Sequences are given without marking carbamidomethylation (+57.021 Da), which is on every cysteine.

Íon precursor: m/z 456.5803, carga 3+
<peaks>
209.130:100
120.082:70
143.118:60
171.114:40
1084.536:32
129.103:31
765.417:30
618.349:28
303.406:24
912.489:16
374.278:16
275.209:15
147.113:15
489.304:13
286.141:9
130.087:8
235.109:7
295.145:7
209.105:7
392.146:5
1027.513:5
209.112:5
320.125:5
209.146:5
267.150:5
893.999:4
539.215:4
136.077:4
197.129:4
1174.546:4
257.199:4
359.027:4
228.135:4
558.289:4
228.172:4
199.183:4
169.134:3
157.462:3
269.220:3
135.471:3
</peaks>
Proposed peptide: LGLGDFFEDVKK
ID confidence: 99%
Mods: none
Monoisotopic mass: 1366.7133 Da
Precursor error: +4.2 ppm
Bonds covered: 10 of 11
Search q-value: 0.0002
Peptide ends: one end was not made by the enzyme
Residues whose order the peaks leave open: L1-G2
Explained peaks:
ion	m/z
y1+	147.113
y2+	275.209
y3+	374.278
y4+	489.304
y5+	618.349
y6+	765.417
y7+	912.489
y8+	1027.513
y9+	1084.536
b2+	171.114
y1-H2O+	129.103
y1-NH3+	130.087
y2-H2O+	257.199
a2+	143.118
int GLG	228.135
int VK	228.172
int FF-CO	267.150
int LGD	286.141
int FF	295.145
int GDF	320.125
int FED	392.146
int DFFE	539.215
Imm-F	120.082

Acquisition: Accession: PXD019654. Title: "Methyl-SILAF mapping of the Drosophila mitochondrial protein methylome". Sample: Drosophila melanogaster. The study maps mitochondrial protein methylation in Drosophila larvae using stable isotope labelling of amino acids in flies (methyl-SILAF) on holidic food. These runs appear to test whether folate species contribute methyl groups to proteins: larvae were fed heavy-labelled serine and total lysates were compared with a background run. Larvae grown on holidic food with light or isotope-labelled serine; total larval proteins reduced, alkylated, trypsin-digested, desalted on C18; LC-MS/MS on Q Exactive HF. Digestion: trypsin. Fragmentation method: HCD.